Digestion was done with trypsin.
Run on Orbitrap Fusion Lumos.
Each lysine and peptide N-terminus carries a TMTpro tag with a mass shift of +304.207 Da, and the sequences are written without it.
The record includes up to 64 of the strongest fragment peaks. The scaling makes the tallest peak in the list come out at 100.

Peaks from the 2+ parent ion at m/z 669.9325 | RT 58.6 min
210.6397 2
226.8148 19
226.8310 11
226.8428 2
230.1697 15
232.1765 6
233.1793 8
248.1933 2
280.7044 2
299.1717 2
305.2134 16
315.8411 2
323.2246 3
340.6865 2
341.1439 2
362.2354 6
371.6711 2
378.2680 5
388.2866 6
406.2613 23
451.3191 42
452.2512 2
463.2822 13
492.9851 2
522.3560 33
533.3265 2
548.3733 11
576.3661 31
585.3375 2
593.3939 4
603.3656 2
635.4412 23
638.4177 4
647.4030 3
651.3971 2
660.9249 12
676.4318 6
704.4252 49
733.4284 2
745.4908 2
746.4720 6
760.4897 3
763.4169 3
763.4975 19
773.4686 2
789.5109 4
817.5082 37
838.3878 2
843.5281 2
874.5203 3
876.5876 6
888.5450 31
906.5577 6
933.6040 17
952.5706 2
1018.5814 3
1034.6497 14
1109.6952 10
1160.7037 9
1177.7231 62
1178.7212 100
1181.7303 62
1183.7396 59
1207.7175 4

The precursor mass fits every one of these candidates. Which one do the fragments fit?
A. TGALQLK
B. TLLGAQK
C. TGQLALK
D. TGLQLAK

Answer: D, TGLQLAK. Number of matched b and y ions: 7 for A, 5 for B, 8 for C and 12 for D.

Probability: 99%
Annotated peaks:
int(GLQ)	299.1717
intact tag	305.2134
a1	378.2680
b1	406.2613
y1	451.3191
b2	463.2822
y2	522.3560
a3	548.3733
b3	576.3661
y3	635.4412
precursor-H2O++	660.9249
a4	676.4318
b4	704.4252
y4-H2O	745.4908
y4-NH3	746.4720
y4	763.4975
a5	789.5109
b5	817.5082
y5	876.5876
b6	888.5450
y6	933.6040